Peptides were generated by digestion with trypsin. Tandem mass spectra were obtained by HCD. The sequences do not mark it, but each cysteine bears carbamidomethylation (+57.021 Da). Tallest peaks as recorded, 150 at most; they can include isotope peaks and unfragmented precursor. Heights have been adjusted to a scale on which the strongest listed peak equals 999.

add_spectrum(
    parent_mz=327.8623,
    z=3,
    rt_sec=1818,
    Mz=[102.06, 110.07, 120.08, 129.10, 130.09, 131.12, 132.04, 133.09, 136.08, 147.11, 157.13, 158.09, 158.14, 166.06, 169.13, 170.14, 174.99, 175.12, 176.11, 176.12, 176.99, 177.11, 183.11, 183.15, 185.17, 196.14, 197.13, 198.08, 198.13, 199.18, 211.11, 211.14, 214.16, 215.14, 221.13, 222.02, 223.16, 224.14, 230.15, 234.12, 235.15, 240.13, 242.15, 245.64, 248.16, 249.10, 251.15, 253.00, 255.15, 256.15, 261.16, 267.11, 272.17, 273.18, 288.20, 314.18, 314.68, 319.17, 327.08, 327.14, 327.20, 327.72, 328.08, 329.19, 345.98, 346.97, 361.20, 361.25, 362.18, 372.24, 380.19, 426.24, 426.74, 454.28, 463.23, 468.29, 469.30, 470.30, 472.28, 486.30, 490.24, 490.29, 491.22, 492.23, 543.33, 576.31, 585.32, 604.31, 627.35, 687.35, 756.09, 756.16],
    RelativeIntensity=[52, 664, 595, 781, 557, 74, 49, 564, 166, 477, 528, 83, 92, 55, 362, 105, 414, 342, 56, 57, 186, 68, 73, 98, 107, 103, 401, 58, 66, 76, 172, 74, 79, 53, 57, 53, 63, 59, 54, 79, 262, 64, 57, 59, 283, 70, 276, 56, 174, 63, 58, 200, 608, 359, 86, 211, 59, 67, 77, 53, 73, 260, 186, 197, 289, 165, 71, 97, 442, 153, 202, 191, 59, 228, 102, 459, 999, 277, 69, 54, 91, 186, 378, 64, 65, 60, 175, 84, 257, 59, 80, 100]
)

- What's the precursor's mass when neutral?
  A neutral mass of 980.565 Da follows from (m/z − 1.00728) × 3.

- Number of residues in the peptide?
  Length: 8 residues.

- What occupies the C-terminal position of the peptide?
  Lysine [K].

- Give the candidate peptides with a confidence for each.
  LQLHELTK, probability 99%

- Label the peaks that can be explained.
  y1-H2O = 129.10; Imm-H = 110.07; y1-NH3 = 130.09; y1 = 147.11; internal LHE-H2O = 362.18; y2 = 248.16; y5 = 627.35; y5++ = 314.18; internal LHE = 380.19; y7-NH3++ = 426.24; y4 = 490.29; y3 = 361.25; b5-NH3 = 604.31; a2 = 214.16; y4-H2O = 472.28; y7-NH3++ isotope = 426.74; b2-H2O = 224.14; y5++ isotope = 314.68; b2 = 242.15; y2-H2O = 230.15; Imm-E = 102.06

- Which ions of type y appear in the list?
  y1, y2, y3, y4 and y5.